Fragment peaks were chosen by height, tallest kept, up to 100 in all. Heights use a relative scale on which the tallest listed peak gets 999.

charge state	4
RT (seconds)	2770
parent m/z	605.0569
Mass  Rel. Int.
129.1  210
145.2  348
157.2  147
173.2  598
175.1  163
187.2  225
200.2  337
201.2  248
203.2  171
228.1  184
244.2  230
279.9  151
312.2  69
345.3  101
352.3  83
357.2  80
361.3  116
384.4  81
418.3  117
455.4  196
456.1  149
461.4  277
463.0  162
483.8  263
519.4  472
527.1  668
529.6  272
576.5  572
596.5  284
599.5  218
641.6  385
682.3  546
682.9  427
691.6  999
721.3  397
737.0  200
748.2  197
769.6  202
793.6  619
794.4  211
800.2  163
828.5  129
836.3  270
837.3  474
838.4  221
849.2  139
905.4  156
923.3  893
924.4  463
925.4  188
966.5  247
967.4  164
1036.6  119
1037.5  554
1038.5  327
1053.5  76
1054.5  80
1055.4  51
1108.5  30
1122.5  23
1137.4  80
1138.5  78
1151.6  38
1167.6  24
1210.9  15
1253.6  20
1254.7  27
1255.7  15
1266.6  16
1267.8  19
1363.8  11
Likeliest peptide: KWRPSIGVQVETISDSDTENR
Estimated confidence: 0.99
Calculated mass: 2416.1983 Da; Mass error: +0.1 ppm; Explained intensity: 41%; Bonds covered: 12 of 20; Source protein: Disks large-associated protein 3 (Dlgap3, Q6PFD5); Neutral mass: 2416.198 Da
Peak identities: 145.2 y2 2+, 157.2 y1-H2O, 175.1 y1, 361.3 y6 2+, 418.3 y3, 461.4 b12 3+, 463.0 b8 2+, 519.4 y4, 527.1 b9 2+, 576.5 b10 2+, 691.6 b12 2+, 721.3 y6, 748.2 b13 2+, 836.3 y7, 849.2 b15 2+, 905.4 y8-H2O, 923.3 y8, 924.4 y8 isotope, 1036.6 y9, 1122.5 b20 2+, 1137.4 y10, 1151.6 b10, 1266.6 y11

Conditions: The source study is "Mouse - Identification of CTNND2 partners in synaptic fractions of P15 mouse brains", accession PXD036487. Sampled organism(s): Mus musculus. Conditions of this sample: strain: Swiss; material: brain synaptic membrane fraction; time: postnatal day 15. The proteins underwent trypsin digestion. Note that the data were acquired on Orbitrap Fusion with HCD fragmentation. Fragment masses are of low resolution, good to about 0.5 m/z.